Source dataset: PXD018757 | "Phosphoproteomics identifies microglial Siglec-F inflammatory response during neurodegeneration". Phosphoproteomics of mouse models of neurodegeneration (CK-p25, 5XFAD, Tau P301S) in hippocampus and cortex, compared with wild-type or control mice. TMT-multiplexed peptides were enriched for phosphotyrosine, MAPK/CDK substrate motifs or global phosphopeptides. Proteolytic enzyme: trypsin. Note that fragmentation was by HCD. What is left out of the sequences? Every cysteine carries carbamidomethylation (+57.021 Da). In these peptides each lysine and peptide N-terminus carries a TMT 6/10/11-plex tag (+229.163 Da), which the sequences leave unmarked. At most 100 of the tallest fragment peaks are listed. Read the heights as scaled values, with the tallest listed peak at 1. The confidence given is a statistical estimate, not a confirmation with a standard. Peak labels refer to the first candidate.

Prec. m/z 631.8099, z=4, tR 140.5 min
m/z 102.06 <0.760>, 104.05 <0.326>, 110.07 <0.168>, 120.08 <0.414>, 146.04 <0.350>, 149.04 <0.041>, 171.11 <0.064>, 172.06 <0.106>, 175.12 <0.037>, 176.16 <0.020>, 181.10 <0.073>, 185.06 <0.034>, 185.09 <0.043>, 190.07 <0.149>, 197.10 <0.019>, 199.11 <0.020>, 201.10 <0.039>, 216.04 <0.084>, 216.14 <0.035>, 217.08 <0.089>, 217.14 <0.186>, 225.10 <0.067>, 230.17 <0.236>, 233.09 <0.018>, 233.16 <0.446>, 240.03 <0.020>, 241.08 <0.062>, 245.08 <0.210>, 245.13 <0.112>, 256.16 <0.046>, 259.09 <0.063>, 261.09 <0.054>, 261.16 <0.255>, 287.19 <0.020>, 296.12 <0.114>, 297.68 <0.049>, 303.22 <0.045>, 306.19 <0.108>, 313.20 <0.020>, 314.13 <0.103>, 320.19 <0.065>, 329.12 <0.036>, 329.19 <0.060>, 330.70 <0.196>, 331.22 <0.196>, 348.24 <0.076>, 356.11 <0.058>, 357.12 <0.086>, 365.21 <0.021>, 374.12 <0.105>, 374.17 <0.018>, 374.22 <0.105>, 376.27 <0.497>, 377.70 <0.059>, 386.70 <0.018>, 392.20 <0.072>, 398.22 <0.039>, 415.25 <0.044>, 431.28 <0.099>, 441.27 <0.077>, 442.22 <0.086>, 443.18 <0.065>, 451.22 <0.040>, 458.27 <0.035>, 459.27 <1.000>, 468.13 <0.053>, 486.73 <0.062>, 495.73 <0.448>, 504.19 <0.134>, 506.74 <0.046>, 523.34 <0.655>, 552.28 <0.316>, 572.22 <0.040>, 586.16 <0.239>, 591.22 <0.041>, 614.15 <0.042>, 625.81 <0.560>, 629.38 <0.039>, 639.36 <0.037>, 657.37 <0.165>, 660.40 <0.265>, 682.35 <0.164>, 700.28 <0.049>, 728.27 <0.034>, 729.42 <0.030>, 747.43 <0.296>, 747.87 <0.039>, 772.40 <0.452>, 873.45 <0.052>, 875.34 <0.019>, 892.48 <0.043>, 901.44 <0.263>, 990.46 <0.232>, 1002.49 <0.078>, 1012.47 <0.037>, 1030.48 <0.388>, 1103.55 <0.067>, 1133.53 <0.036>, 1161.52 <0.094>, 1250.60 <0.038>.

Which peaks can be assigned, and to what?
m/z 376.27: y1
m/z 523.34: y2
m/z 660.40: y3
m/z 330.70: y3++
m/z 747.43: y4
m/z 374.22: y4++
m/z 990.46: y5
m/z 495.73: y5++
m/z 1103.55: y6
m/z 552.28: y6++
m/z 1250.60: y7
m/z 625.81: y7++
m/z 682.35: y8++
m/z 747.87: y9++
m/z 331.22: b1
m/z 459.27: b2
m/z 657.37: b4
m/z 772.40: b5
m/z 901.44: b6
m/z 1030.48: b7
m/z 1161.52: b8
m/z 729.42: y4-H2O
m/z 365.21: y4-H2O++
m/z 486.73: y5-H2O++
m/z 441.27: b2-H2O
m/z 639.36: b4-H2O
m/z 1012.47: b7-H2O
m/z 303.22: a1
m/z 431.28: a2
m/z 629.38: a4
m/z 873.45: a6
m/z 1002.49: a7
m/z 1133.53: a8
m/z 171.11: int PT-CO
m/z 181.10: int PT-H2O
m/z 197.10: int SH-CO
m/z 199.11: int PT
m/z 217.08: int TD
m/z 217.14: int ML-CO
m/z 225.10: int SH
m/z 233.09: int EM-CO
m/z 233.16: int LF-CO
m/z 241.08: int EE-H2O
m/z 245.08: int DE
m/z 245.13: int ML
m/z 259.09: int EE
m/z 261.09: int EM
m/z 261.16: int LF
m/z 296.12: int PTD-H2O
m/z 314.13: int PTD
m/z 329.12: int IY[Phospho]-CO
m/z 356.11: int DEE-H2O
m/z 357.12: int IY[Phospho]
m/z 374.12: int DEE
m/z 374.17: int EML
m/z 392.20: int MLF
m/z 443.18: int PTDE
m/z 468.13: int Y[Phospho]SH
m/z 504.19: int FIY[Phospho]
m/z 572.22: int PTDEE
m/z 591.22: int FIY[Phospho]S
m/z 102.06: imm. E
m/z 104.05: imm. M
m/z 110.07: imm. H
m/z 120.08: imm. F
m/z 216.04: imm. Y(ph)
m/z 230.17: cleaved tag

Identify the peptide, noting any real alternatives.
  TQPTDEEMLFIY[Phospho]SHFK (confidence 99%)

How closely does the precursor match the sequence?
The computed m/z is 631.8113; the error is therefore -2.3 ppm.